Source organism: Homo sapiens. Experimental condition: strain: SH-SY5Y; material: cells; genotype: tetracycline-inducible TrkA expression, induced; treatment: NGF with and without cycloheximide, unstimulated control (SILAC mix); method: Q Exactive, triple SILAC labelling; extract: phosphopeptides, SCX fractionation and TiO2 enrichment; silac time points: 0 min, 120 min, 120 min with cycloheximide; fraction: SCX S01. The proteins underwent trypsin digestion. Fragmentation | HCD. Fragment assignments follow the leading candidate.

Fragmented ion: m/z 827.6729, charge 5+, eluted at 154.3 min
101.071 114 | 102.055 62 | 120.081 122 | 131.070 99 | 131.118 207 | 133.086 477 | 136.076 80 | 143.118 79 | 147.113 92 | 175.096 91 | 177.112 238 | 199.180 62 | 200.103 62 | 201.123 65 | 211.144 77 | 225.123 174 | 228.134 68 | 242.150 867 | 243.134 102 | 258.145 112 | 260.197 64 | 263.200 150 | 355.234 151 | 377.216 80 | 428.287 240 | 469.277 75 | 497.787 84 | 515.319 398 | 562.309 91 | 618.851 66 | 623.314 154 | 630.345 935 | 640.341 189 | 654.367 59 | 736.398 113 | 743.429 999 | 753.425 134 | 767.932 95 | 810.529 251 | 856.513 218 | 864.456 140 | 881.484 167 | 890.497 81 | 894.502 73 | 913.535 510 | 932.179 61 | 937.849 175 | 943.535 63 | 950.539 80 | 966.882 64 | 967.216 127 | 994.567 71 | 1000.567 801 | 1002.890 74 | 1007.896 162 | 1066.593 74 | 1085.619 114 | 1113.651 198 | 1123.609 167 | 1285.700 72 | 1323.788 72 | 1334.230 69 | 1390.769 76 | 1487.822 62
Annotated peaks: 147.11 y1 +K, 260.20 y2 +L, 428.29 y4 +PA, 515.32 y5 +S, 630.35 y6 +D, 743.43 y7 +L, 856.51 y8 +L, 913.54 y9 +G, 1000.57 y10 +S, 1113.65 y11 +L, 1323.79 y13 +PL, 966.88 y27(3+), 242.15 b2 +LQ, 355.23 b3 +L, 469.28 b4 +N, 640.34 b6 +GN, 753.43 b7 +L, 881.48 b8 +Q, 994.57 b9 +L, 1123.61 b10 +E, 1066.59 b19(2+), 937.85 b25(3+), 1007.90 b27(3+) +PL, 225.12 b2-17, 623.31 b6-17, 736.40 b7-17, 864.46 b8-17, 200.10 internal AQ, 201.12 internal LS, 211.14 internal LP, 228.13 internal LN, 243.13 internal LE, 258.15 internal LSG, 101.07 imm. Q, 102.06 imm. E, 967.22 y27(3+) 13C
Shortlist:
1) LQLNGNLQLELAQVLAQERPKLPEDPLLSGLLDSPALK - confident, 99%
Mods: none; Chemical formula: C185H313N49O57; Monoisotopic mass: 4133.3100 Da; Backbone bonds with an ion: 21 of 37; Neutral mass: 4133.328 Da